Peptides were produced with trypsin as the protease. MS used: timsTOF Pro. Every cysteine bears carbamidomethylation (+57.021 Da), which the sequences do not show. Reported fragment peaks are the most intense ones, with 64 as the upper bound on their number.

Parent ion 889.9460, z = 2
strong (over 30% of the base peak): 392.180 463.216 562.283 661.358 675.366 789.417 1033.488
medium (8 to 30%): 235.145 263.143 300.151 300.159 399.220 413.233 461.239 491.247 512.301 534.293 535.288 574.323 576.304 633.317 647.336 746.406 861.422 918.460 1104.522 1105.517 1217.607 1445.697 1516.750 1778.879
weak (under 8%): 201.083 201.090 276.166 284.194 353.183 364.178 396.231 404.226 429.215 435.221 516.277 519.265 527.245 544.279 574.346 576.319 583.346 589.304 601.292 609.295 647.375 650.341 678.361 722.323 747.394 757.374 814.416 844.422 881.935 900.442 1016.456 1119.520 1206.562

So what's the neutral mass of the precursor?
1777.877 Da [(m/z − 1.00728) × 2].

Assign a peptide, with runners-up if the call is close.
YVEAVLADEQSLGQTR (almost certain)

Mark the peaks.
235.145 = a(2); 276.166 = y(2); 284.194 = int(AVL); 392.180 = b(3); 399.220 = int(VEAV); 404.226 = y(3); 435.221 = a(4); 461.239 = y(4); 463.216 = b(4); 534.293 = a(5); 544.279 = b(5)-H2O; 562.283 = b(5); 574.323 = y(5); 647.375 = a(6); 661.358 = y(6); 675.366 = b(6); 746.406 = b(7); 789.417 = y(7); 861.422 = b(8); 900.442 = y(8)-H2O; 918.460 = y(8); 1016.456 = y(9)-NH3; 1033.488 = y(9); 1104.522 = y(10); 1105.517 = y(10) 13C; 1217.607 = y(11); 1516.750 = y(14); 1778.879 = prec

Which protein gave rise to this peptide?
Probable DNA 3'-5' helicase RecG (Amuc_1212, B2URF2), residues 98 to 113.